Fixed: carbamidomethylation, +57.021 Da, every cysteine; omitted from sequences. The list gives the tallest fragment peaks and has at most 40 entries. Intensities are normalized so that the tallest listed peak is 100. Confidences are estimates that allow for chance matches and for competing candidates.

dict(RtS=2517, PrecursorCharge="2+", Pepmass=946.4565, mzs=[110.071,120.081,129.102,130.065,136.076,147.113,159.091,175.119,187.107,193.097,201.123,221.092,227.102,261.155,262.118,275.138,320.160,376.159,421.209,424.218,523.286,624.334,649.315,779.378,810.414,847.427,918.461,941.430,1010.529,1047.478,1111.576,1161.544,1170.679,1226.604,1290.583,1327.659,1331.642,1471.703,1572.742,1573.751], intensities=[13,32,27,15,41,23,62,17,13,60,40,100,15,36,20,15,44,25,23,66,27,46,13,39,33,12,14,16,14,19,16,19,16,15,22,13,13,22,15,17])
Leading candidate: GYVTGSTDTSLWTVYNK
Certainty: very strong, 99%
PTMs: none
Molecular formula: C85H126N20O29
Intensity explained: 68%
Residues the ladder does not order: G1-Y2, G5-S6, S10-L11
Assignments:
ion	m/z
b2	221.092
y3	424.218
immonium W	159.091
a2	193.097
y5	624.334
b3	320.160
immonium Y	136.076
VT internal	201.123
y2	261.155
y6	810.414
y1-H2O	129.102
y4	523.286
b4	421.209
y1	147.113
y13	1471.703
y14 M+1	1573.751
y9	1111.576
y14	1572.742
y10	1226.604
y8	1010.529
y11	1327.659

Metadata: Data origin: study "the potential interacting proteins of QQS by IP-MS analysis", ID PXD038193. The sample derives from Arabidopsis thaliana. Experimental condition: material: anthers; time: flower stage 12-15; genotype: wild type; extract: anti-FLAG immunoprecipitation. Proteins were digested with trypsin. Instrument: LTQ; fragmentation: HCD.